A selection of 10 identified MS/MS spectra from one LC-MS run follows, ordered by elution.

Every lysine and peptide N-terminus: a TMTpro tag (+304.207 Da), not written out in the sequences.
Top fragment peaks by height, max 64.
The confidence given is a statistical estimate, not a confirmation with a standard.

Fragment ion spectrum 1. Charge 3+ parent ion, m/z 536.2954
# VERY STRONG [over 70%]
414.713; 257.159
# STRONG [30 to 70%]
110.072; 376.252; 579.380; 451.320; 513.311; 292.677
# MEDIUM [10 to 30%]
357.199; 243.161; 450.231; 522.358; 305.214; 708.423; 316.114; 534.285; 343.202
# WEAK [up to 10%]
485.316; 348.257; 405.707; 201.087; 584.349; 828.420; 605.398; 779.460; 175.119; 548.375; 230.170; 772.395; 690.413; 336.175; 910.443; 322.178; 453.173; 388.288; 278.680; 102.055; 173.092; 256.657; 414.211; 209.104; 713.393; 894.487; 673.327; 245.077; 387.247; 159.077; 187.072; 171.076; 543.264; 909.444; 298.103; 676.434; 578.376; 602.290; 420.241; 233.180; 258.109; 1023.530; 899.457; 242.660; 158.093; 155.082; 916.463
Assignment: AHAEDAEGAK (very strong, 99%)
Fragment matches: 451.320 is y1, 522.358 is y2, 579.380 is y3, 708.423 is y4, 779.460 is y5, 894.487 is y6, 1023.530 is y7, 376.252 is b1, 513.311 is b2, 257.159 is b2²⁺, 584.349 is b3, 292.677 is b3²⁺, 713.393 is b4, 357.199 is b4²⁺, 828.420 is b5, 414.713 is b5²⁺, 899.457 is b6, 450.231 is b6²⁺, 543.264 is b8²⁺, 690.413 is y4-H2O, 405.707 is b5-H2O²⁺, 348.257 is a1, 485.316 is a2, 159.077 is internal DA-CO, 173.092 is internal AE-CO, 187.072 is internal DA, 201.087 is internal AE, 209.104 is internal HA, 245.077 is internal ED, 258.109 is internal AEG, 298.103 is internal AED-H2O, 316.114 is internal AED, 453.173 is internal HAED, 102.055 is imm. E, 110.072 is imm. H, 305.214 is intact tag

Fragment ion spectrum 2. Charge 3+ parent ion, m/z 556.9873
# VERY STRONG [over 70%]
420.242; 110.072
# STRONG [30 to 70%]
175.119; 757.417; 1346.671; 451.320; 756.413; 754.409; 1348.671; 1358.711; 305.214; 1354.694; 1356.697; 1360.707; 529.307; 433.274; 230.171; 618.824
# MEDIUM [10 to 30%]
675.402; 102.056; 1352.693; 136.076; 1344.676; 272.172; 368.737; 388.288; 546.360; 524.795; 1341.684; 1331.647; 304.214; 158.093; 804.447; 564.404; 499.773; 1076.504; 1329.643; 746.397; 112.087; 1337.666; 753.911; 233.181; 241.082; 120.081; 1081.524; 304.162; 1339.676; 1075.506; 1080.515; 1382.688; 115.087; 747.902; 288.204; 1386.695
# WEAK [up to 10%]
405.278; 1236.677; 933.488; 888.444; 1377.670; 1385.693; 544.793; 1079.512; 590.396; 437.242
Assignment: QLEEEERK (strong, 90%)
Fragment matches: 451.320 is y1, 304.214 is y2²⁺, 368.737 is y3²⁺, 1236.677 is y7, 433.274 is b1, 546.360 is b2, 675.402 is b3, 804.447 is b4, 933.488 is b5, 590.396 is y2-NH3, 405.278 is a1, 102.056 is imm. E, 112.087 is imm. R-NH3, 305.214 is intact tag

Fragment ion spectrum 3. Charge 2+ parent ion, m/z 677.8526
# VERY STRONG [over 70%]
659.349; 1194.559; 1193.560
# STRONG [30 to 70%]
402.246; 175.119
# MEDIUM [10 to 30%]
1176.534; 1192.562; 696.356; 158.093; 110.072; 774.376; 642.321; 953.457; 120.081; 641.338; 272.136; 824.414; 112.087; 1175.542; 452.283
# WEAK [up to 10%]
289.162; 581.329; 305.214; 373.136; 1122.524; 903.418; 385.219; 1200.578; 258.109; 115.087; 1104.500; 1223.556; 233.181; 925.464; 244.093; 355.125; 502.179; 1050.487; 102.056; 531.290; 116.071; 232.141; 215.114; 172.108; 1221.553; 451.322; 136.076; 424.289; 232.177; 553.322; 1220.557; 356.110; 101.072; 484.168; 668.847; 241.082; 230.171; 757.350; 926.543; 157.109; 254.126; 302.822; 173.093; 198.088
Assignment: FEDQELGGR (very strong, 99%)
Fragment matches: 175.119 is y1, 232.141 is y2, 289.162 is y3, 402.246 is y4, 531.290 is y5, 659.349 is y6, 774.376 is y7, 903.418 is y8, 452.283 is b1, 581.329 is b2, 696.356 is b3, 824.414 is b4, 953.457 is b5, 157.109 is y1-H2O, 158.093 is y1-NH3, 215.114 is y2-NH3, 272.136 is y3-NH3, 385.219 is y4-NH3, 641.338 is y6-H2O, 642.321 is y6-NH3, 757.350 is y7-NH3, 424.289 is a1, 925.464 is a5, 668.847 is precursor-H2O²⁺, 244.093 is internal DQ, 258.109 is internal QE, 355.125 is internal EDQ-H2O, 373.136 is internal EDQ, 502.179 is internal EDQE, 101.072 is imm. Q, 102.056 is imm. E, 112.087 is imm. R-NH3, 120.081 is imm. F, 305.214 is intact tag

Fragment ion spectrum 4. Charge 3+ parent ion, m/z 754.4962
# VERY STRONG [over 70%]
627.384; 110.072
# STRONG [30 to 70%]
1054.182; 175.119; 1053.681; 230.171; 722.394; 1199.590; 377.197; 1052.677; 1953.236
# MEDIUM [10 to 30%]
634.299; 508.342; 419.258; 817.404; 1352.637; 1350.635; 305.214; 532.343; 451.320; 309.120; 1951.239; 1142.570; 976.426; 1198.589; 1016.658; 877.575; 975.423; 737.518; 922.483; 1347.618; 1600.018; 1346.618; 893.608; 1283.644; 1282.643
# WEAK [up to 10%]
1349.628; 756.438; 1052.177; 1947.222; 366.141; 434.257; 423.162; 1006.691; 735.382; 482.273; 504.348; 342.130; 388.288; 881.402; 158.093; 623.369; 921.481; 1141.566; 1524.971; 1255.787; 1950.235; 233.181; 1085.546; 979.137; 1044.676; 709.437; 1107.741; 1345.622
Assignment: KGVITVKDGK (strong, 90%)
Fragment matches: 451.320 is y1, 508.342 is y2, 623.369 is y3, 1255.787 is y6, 1524.971 is y9, 737.518 is b1, 893.608 is b3, 1006.691 is b4, 1107.741 is b5, 877.575 is b8²⁺, 305.214 is intact tag

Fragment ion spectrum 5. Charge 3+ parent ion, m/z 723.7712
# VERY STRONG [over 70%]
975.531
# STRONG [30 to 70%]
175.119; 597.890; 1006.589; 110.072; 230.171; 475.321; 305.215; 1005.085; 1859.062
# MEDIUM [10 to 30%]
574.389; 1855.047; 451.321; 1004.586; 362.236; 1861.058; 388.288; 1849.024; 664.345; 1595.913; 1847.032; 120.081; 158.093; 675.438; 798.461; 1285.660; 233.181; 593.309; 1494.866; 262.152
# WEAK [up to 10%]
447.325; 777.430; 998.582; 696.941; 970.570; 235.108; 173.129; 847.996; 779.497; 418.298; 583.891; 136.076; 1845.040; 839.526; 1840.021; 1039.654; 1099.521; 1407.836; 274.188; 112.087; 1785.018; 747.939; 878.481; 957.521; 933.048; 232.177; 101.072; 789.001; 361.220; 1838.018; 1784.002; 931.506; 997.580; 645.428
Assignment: GLVTSKPTLATMSVR (very strong, 99%)
Fragment matches: 175.119 is y1, 274.188 is y2, 361.220 is y3, 593.309 is y5, 664.345 is y6, 777.430 is y7, 878.481 is y8, 975.531 is y9, 1407.836 is y10, 1494.866 is y11, 747.939 is y11²⁺, 1595.913 is y12, 798.461 is y12²⁺, 847.996 is y13²⁺, 362.236 is b1, 475.321 is b2, 574.389 is b3, 675.438 is b4, 597.890 is b6²⁺, 696.941 is b8²⁺, 789.001 is b10²⁺, 839.526 is b11²⁺, 158.093 is y1-NH3, 957.521 is y9-H2O, 447.325 is a2, 112.087 is imm. R-NH3, 305.215 is intact tag

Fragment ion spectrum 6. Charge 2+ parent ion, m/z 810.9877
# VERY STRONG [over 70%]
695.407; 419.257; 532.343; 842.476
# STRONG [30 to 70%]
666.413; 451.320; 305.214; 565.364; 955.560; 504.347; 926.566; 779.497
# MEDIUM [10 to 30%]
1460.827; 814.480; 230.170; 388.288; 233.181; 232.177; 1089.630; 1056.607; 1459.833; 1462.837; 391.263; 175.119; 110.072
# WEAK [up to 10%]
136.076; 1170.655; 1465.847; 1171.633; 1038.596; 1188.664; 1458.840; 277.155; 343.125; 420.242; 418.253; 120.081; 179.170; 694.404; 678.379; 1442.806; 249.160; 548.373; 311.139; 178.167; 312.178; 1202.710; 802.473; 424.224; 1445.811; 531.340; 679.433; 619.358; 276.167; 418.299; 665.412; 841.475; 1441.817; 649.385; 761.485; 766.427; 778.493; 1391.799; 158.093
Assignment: NLYFLTNK (very strong, 99%)
Fragment matches: 451.320 is y1, 565.364 is y2, 666.413 is y3, 779.497 is y4, 926.566 is y5, 1089.630 is y6, 1202.710 is y7, 419.257 is b1, 532.343 is b2, 695.407 is b3, 842.476 is b4, 955.560 is b5, 1056.607 is b6, 1170.655 is b7, 649.385 is y3-NH3, 761.485 is y4-H2O, 678.379 is b3-NH3, 1038.596 is b6-H2O, 391.263 is a1, 504.347 is a2, 814.480 is a4, 802.473 is precursor-NH3²⁺, 249.160 is internal LY-CO, 277.155 is internal LY, 311.139 is internal YF, 424.224 is internal LYF, 120.081 is imm. F, 136.076 is imm. Y, 305.214 is intact tag

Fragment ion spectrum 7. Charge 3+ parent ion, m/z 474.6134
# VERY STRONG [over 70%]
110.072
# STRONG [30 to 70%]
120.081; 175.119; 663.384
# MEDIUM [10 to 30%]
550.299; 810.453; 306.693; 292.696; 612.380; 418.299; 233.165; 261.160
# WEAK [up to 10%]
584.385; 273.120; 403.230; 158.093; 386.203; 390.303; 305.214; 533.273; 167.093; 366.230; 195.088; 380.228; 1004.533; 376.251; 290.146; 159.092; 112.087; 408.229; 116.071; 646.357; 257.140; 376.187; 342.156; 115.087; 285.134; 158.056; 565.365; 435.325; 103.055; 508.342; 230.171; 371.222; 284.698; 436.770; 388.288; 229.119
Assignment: LGHFLFLDR (very strong, 99%)
Fragment matches: 175.119 is y1, 290.146 is y2, 403.230 is y3, 550.299 is y4, 663.384 is y5, 810.453 is y6, 1004.533 is y8, 418.299 is b1, 612.380 is b3, 306.693 is b3²⁺, 380.228 is b4²⁺, 436.770 is b5²⁺, 158.093 is y1-NH3, 273.120 is y2-NH3, 386.203 is y3-NH3, 533.273 is y4-NH3, 646.357 is y5-NH3, 371.222 is b4-H2O²⁺, 390.303 is a1, 584.385 is a3, 167.093 is internal GH-CO, 195.088 is internal GH, 229.119 is internal LD, 233.165 is internal FL-CO, 257.140 is internal HF-CO, 261.160 is internal FL, 285.134 is internal HF, 342.156 is internal GHF, 376.187 is internal FLD, 408.229 is internal FLF, 110.072 is imm. H, 112.087 is imm. R-NH3, 120.081 is imm. F, 305.214 is intact tag

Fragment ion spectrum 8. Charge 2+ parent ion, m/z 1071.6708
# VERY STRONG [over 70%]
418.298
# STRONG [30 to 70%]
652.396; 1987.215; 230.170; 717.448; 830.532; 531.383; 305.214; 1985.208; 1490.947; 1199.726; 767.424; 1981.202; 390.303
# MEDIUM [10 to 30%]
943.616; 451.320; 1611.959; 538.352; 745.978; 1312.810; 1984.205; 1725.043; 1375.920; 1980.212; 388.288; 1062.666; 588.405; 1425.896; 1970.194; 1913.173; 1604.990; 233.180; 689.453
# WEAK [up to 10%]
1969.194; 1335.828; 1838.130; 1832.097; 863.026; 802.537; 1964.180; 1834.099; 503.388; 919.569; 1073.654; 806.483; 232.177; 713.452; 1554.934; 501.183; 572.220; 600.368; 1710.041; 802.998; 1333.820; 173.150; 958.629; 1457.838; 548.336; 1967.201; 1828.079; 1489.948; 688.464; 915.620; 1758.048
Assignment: LLGELLKDNSK (very strong, 99%)
Fragment matches: 451.320 is y1, 538.352 is y2, 652.396 is y3, 767.424 is y4, 1199.726 is y5, 600.368 is y5²⁺, 1312.810 is y6, 1425.896 is y7, 713.452 is y7²⁺, 1554.934 is y8, 1611.959 is y9, 806.483 is y9²⁺, 1725.043 is y10, 863.026 is y10²⁺, 418.298 is b1, 531.383 is b2, 588.405 is b3, 717.448 is b4, 830.532 is b5, 943.616 is b6, 1375.920 is b7, 688.464 is b7²⁺, 1490.947 is b8, 745.978 is b8²⁺, 1604.990 is b9, 802.998 is b9²⁺, 390.303 is a1, 503.388 is a2, 689.453 is a4, 802.537 is a5, 915.620 is a6, 1062.666 is precursor-H2O²⁺, 548.336 is internal KD, 305.214 is intact tag

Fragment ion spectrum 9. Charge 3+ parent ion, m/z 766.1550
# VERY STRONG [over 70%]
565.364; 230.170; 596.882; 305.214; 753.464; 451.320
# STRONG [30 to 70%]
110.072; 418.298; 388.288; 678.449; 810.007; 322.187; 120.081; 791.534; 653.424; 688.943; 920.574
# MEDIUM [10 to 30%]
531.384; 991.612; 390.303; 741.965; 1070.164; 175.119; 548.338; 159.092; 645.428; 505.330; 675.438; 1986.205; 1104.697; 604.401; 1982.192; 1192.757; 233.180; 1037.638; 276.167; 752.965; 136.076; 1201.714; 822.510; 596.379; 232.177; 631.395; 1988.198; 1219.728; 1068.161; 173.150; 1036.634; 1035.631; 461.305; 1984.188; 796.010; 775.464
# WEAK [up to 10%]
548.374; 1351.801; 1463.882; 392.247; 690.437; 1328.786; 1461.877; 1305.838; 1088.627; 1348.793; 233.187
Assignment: LLNKDLAELINK (very strong, 99%)
Fragment matches: 451.320 is y1, 565.364 is y2, 678.449 is y3, 791.534 is y4, 920.574 is y5, 991.612 is y6, 1104.697 is y7, 1219.728 is y8, 418.298 is b1, 531.384 is b2, 645.428 is b3, 1192.757 is b5, 596.882 is b5²⁺, 1305.838 is b6, 653.424 is b6²⁺, 688.943 is b7²⁺, 753.464 is b8²⁺, 810.007 is b9²⁺, 548.338 is y2-NH3, 1201.714 is y8-H2O, 390.303 is a1, 775.464 is internal LNKD, 305.214 is intact tag

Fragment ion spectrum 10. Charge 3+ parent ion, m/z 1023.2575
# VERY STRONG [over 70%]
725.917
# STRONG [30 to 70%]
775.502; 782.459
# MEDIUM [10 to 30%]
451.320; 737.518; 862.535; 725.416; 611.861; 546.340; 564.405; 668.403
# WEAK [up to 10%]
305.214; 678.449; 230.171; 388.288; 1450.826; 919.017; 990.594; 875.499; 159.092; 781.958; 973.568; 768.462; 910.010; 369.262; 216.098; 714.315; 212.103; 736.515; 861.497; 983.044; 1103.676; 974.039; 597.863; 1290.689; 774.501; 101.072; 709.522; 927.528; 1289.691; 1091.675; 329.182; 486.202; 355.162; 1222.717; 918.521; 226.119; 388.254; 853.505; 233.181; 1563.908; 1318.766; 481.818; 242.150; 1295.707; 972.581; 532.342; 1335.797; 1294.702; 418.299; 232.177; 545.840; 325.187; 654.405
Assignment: KPQEMIDIWSQLQSPNLK (very strong, 99%)
Fragment matches: 451.320 is y1, 564.405 is y2, 678.449 is y3, 775.502 is y4, 388.254 is y4²⁺, 862.535 is y5, 990.594 is y6, 1103.676 is y7, 1318.766 is y9, 737.518 is b1, 369.262 is b1²⁺, 481.818 is b3²⁺, 1091.675 is b4, 546.340 is b4²⁺, 1222.717 is b5, 611.861 is b5²⁺, 1335.797 is b6, 668.403 is b6²⁺, 1450.826 is b7, 725.917 is b7²⁺, 1563.908 is b8, 782.459 is b8²⁺, 875.499 is b9²⁺, 919.017 is b10²⁺, 983.044 is b11²⁺, 972.581 is y6-H2O, 973.568 is y6-NH3, 910.010 is b10-H2O²⁺, 974.039 is b11-H2O²⁺, 709.522 is a1, 212.103 is internal PN, 216.098 is internal SQ, 226.119 is internal PQ, 242.150 is internal QL, 325.187 is internal PNL, 329.182 is internal SQL, 355.162 is internal PQE, 486.202 is internal PQEM, 714.315 is internal PQEMID, 101.072 is imm. Q, 159.092 is imm. W, 305.214 is intact tag

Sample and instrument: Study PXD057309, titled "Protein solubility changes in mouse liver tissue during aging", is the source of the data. Biological source: Mus musculus. The study examines how protein solubility changes in mouse liver with age, profiling soluble and insoluble (insolubilome) protein fractions. Liver tissue fractions from mice of different ages were TMT 18-plex labelled, pooled and fractionated, so each run holds all conditions. The sample: run type: fraction series; material: liver; fraction: 15. Proteolysis: trypsin. Instrument = Orbitrap Exploris 480; fragmentation = HCD.